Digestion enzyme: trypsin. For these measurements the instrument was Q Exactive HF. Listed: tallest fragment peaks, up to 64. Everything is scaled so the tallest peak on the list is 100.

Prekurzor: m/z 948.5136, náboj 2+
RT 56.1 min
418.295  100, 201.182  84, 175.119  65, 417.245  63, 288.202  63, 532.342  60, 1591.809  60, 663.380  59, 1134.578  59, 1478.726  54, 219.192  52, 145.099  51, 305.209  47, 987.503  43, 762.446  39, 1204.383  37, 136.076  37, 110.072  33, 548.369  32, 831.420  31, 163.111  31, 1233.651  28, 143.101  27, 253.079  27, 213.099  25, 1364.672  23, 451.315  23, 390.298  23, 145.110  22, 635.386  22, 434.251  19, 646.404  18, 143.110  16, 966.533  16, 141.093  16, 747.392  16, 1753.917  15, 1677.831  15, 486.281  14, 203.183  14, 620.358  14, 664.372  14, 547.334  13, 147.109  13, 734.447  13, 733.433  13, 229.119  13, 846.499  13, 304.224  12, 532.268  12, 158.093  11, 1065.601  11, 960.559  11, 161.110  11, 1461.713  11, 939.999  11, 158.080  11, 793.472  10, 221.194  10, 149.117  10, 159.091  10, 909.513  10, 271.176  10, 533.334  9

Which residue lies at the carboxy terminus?
Residue: arginine (R).

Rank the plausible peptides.
[+304.2054]-LNMVFGVGLEDELR
Chance of being right: 99%
Lower-ranked matches: none in contention

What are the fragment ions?
418.295 = b1, 175.119 = y1, 417.245 = y3, 288.202 = y2, 532.342 = b2, 1591.809 = b12-NH3, 663.380 = b3, 1134.578 = y10, 1478.726 = y13, 305.209 = intact tag, 987.503 = y9, 762.446 = b4, 831.420 = y7, 1233.651 = y11, 1364.672 = y12, 390.298 = a1, 635.386 = a3, 966.533 = b6, 734.447 = a4, 532.268 = y4, 158.093 = y1-NH3, 1065.601 = b7, 1461.713 = y13-NH3, 939.999 = precursor-NH3²⁺, 909.513 = b5, 271.176 = y2-NH3

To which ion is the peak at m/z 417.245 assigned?
The signal at m/z 417.245 is annotated y3: the last 3 residues (ELR), charge 1+.

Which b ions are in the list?
b1, b2, b3, b4, b5, b6 and b7.

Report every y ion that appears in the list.
y1, y2, y3, y4, y7, y9, y10, y11, y12 and y13.

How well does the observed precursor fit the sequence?
Theory gives m/z 948.5137; the error is then -0.2 ppm.